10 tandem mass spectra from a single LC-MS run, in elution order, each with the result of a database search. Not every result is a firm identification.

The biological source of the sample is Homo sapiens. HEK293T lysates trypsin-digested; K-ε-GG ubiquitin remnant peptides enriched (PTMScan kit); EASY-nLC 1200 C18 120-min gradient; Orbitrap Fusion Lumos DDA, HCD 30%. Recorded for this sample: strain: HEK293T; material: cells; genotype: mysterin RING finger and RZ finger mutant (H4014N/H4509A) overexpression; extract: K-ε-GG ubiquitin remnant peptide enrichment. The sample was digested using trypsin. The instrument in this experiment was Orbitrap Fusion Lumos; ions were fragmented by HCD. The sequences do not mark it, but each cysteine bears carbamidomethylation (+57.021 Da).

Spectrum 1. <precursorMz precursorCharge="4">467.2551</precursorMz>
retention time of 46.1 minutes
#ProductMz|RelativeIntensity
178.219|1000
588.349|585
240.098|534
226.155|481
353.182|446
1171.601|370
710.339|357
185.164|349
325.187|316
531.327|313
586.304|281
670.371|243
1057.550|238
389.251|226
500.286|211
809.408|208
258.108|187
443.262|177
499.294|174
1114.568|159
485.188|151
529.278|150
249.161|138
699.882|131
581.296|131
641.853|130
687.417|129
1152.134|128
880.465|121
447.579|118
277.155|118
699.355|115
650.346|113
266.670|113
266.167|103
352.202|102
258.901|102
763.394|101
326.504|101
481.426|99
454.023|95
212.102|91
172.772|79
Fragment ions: 389.251 (y2), 588.349 (y4), 687.417 (y5), 1171.601 (y9), 586.304 (y9²⁺), 650.346 (y10²⁺), 258.108 (b2), 500.286 (y3-NH3), 240.098 (b2-H2O), 353.182 (b3-H2O), 581.296 (b10-H2O²⁺), 485.188 (internal-PEEE), 710.339 (internal-PKPEEE)
Best match: EQIVPKPEEEVAQK[GG]K [85%]; alternatively EQIVPKPEEEVAQKK[GG] [5%]

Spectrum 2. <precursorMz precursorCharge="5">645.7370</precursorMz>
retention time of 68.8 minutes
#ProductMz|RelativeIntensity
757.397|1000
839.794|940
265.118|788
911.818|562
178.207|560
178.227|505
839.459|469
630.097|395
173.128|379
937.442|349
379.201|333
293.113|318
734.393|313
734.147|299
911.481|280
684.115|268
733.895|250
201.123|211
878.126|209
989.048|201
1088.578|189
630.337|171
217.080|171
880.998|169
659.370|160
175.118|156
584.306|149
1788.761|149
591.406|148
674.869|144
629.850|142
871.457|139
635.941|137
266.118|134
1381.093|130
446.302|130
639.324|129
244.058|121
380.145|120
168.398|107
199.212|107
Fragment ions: 175.118 (y1), 757.397 (y6), 379.201 (y6²⁺), 659.370 (y16³⁺), 839.459 (y21³⁺), 911.481 (y23³⁺), 293.113 (b2), 380.145 (b3), 265.118 (a2), 839.794 (y21³⁺+i), 911.818 (y23³⁺+i)
Best match: YESLTDPSKLDSGK[GG]ELHINLIPNKQDR [50%]; alternatively YESLTDPSK[GG]LDSGKELHINLIPNKQDR [40%]

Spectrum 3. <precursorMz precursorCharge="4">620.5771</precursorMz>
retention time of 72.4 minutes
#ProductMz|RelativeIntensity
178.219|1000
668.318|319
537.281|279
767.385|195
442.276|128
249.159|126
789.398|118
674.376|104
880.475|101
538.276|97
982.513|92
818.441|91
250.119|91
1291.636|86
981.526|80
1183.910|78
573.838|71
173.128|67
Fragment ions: 537.281 (y5), 668.318 (y6), 767.385 (y7), 880.475 (y8), 981.526 (y9), 789.398 (y19³⁺), 249.159 (a2)
Best match: IYNYYKKFSYKTIVMGASFR [90%]

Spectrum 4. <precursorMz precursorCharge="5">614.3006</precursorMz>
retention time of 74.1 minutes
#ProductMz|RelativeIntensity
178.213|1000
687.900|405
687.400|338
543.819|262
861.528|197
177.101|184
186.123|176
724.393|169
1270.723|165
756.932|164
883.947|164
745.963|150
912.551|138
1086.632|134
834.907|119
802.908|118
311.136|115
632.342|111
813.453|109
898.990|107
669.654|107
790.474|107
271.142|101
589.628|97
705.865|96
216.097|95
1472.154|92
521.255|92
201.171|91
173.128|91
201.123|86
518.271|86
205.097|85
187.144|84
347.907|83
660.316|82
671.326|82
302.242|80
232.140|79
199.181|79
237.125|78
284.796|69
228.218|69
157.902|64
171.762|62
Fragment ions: 232.140 (y2), 632.342 (y10²⁺), 705.865 (y11²⁺), 518.271 (y13³⁺), 883.947 (y15²⁺), 589.628 (y15³⁺), 205.097 (b2), 177.101 (a2)
Best match: GFGFVTYATVEEVDAAM[Oxidation]NARPHK[GG]VDGR [60%]

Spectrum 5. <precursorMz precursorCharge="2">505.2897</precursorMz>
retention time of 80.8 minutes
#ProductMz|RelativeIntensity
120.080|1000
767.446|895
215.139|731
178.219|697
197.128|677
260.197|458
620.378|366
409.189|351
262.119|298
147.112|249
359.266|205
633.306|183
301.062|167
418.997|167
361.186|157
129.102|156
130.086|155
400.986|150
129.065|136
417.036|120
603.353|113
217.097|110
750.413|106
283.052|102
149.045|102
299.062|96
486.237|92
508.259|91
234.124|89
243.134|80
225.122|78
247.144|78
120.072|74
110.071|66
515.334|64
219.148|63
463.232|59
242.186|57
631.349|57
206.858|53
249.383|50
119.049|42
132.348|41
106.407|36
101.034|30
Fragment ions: 147.112 (y1), 260.197 (y2), 359.266 (y3), 620.378 (y5), 767.446 (y6), 243.134 (b2), 129.102 (y1-H2O), 130.086 (y1-NH3), 242.186 (y2-H2O), 603.353 (y5-NH3), 750.413 (y6-NH3), 225.122 (b2-H2O), 486.237 (b4-H2O), 633.306 (b5-H2O), 215.139 (a2), 219.148 (internal-FV-CO), 234.124 (internal-FN-CO), 247.144 (internal-FV), 262.119 (internal-FN), 361.186 (internal-NFV), 409.189 (internal-FNF), 508.259 (internal-FNFV), 120.080 (imm. F)
Best match: EIFNFVLK [90%]

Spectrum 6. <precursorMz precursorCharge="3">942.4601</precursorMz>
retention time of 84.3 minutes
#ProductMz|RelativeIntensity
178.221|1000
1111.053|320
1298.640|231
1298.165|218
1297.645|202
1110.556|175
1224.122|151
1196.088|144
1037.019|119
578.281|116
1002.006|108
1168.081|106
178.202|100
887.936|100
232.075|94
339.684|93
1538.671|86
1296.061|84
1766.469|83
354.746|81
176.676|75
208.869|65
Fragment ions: 887.936 (y15²⁺), 1110.556 (y19²⁺), 1224.122 (y22²⁺), 1297.645 (y23²⁺), 232.075 (b2), 1037.019 (b19²⁺), 1111.053 (y19²⁺+i)
Best match: ACFGGLFANLIRPGDAK[GG]AVCGEMTR [60%]

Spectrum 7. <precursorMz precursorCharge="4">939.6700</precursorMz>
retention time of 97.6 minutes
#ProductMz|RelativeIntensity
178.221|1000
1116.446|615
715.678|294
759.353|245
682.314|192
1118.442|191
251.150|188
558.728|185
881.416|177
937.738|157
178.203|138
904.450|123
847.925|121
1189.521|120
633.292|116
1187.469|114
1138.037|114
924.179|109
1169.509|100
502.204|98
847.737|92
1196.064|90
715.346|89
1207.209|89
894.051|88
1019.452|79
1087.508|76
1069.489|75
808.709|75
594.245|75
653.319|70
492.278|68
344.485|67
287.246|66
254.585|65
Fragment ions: 1116.446 (y8), 558.728 (y8²⁺), 1187.469 (y9), 594.245 (y9²⁺), 251.150 (b2), 633.292 (b17³⁺), 682.314 (b18³⁺), 715.346 (b19³⁺), 1138.037 (b20²⁺)
Best match: HLYTADM[Oxidation]FTHGIQSAAHFVMFFAPW[Oxidation]CGHCQR [25%]; alternatively HLYTADMFTHGIQSAAHFVM[Oxidation]FFAPW[Oxidation]CGHCQR [20%]; alternatively HLYTADM[Oxidation]FTHGIQSAAHFVMFFAPWCGH[Oxidation]CQR [10%]; alternatively HLYTADM[Oxidation]FTHGIQSAAHFVMFFAP[Oxidation]WCGHCQR [10%]

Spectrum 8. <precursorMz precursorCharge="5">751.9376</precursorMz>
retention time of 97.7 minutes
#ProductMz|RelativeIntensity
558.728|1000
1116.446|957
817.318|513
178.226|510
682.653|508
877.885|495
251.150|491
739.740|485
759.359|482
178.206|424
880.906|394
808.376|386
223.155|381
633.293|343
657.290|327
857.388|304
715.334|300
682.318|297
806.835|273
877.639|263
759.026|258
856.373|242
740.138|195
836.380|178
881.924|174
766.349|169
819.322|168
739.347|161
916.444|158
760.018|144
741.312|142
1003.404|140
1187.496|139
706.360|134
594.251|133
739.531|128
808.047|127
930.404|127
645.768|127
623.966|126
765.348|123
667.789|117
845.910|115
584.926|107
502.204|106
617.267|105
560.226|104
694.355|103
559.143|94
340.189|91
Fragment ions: 657.290 (y5), 817.318 (y6), 1003.404 (y7), 502.204 (y7²⁺), 1116.446 (y8), 558.728 (y8²⁺), 1187.496 (y9), 594.251 (y9²⁺), 667.789 (y10²⁺), 741.312 (y11²⁺), 806.835 (y12²⁺), 856.373 (y13²⁺), 251.150 (b2), 617.267 (b10²⁺), 766.349 (b13²⁺), 880.906 (b16²⁺), 633.293 (b17³⁺), 682.318 (b18³⁺), 715.334 (b19³⁺), 759.026 (b20³⁺), 808.047 (b21³⁺), 836.380 (b15-H2O²⁺), 223.155 (a2), 682.653 (b18³⁺+i), 759.359 (b20³⁺+i)
Best match: HLYTADM[Oxidation]FTHGIQSAAHFVMFFAP[Oxidation]WCGHCQR [60%]; alternatively HLYTADM[Oxidation]FTHGIQSAAHFVMFFAPW[Oxidation]CGHCQR [30%]

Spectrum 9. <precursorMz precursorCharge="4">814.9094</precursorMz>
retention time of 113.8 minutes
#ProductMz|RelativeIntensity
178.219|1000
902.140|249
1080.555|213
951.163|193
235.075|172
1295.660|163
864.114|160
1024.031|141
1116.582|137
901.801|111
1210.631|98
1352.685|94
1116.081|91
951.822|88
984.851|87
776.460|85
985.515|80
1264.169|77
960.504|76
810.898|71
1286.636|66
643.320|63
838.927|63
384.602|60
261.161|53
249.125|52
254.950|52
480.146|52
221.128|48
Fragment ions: 838.927 (y13²⁺), 1024.031 (y16²⁺), 1080.555 (y17²⁺), 1116.081 (y18²⁺), 1295.660 (y22²⁺), 864.114 (y22³⁺), 901.801 (y23³⁺), 235.075 (b2), 1286.636 (y22-H2O²⁺), 902.140 (y23³⁺+i), 1116.582 (y18²⁺+i)
Best match: M[Oxidation]SATFIGNSTAIQELFKRISEQFTAM[Oxidation]FR [65%]; alternatively MSSTFIGNSTAIQELFKRISEQFTAM[Oxidation]FR [20%]

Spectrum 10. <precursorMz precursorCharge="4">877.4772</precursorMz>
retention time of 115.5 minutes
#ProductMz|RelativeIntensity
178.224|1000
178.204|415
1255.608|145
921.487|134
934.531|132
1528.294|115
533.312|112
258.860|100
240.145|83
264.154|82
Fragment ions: 533.312 (y4), 1255.608 (y10), 934.531 (b17²⁺)
Best match: IIAPPERKYSVWIGGSILASLSTFQQMWISK [60%]